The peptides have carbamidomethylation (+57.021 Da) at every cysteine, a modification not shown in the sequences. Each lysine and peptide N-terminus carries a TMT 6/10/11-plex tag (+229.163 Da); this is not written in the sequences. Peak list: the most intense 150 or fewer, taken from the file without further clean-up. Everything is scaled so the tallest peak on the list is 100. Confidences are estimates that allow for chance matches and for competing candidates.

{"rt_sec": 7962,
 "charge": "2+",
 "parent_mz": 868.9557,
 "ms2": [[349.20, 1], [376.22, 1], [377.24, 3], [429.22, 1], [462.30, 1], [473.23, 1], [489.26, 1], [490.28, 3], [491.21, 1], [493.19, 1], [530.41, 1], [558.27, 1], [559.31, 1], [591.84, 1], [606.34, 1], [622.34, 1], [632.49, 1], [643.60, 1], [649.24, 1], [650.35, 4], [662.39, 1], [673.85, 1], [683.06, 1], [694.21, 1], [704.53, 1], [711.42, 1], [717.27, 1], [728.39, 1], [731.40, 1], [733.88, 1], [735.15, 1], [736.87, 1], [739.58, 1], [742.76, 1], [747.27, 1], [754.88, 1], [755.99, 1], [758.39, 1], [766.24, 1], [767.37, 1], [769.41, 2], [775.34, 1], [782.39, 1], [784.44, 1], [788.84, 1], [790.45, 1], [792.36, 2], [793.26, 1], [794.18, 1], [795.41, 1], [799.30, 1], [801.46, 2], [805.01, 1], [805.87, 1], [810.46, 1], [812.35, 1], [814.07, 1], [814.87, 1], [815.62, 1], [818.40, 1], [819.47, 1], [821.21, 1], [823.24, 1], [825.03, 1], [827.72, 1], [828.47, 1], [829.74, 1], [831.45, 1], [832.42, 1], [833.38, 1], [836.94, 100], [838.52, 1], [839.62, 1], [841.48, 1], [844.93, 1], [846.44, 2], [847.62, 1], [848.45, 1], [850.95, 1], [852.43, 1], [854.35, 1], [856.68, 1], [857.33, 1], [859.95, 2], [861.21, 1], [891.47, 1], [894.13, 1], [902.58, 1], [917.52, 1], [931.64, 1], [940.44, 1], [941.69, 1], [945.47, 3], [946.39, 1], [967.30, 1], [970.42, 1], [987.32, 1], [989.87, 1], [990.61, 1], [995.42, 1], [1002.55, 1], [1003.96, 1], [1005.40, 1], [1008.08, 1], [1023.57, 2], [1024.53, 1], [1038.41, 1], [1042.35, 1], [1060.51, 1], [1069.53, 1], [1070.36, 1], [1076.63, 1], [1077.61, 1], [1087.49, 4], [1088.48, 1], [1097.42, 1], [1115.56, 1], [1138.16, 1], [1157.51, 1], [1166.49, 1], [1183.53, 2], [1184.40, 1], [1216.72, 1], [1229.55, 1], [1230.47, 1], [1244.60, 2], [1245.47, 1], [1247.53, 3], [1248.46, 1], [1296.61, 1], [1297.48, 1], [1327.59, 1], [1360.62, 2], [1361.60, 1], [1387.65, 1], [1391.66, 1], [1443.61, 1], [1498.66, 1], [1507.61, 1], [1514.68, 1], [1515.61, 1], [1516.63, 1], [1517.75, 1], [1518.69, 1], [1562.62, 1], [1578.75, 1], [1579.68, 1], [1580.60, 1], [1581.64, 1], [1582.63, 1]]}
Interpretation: FICPVVGLEM[+15.9949]NGR
Assignment confidence: 99%
PTMs: oxidation on M10
Calculated monoisotopic mass: 1735.8952 Da
Error: +0.9 ppm
Matched intensity: 16%
Bond coverage: 5 of 12
From protein: Replication termination factor 2 (RTF2, Q9BY42)
Observed mass: 1735.897 Da
Assigned peaks: 1087.49: y_10, 1247.53: y_11, 1360.62: y_12, 377.24: b_1, 490.28: b_2, 650.35: b_3, 945.47: b_6, 1244.60: b_9, 859.95: precursor-H2O++, 491.21: b_2 isotope, 946.39: b_6 isotope, 1088.48: y_10 isotope, 1245.47: b_9 isotope, 1248.46: y_11 isotope, 1361.60: y_12 isotope

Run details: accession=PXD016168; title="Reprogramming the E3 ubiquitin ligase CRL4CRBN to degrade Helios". The sample was taken from Homo sapiens. The sample: run type: fraction series; strain: Jurkat; material: cells; health: T-cell acute lymphoblastic leukemia cell line; time: 4 hours; tmt channels: vehicle (DMSO) x3, ALV1 1 µM, ALV2 1 µM; fraction: 1. Proteolytic enzyme: trypsin. How were the spectra acquired? On Orbitrap Fusion Lumos, using CID. The fragment scans are low resolution (about ±0.5 m/z).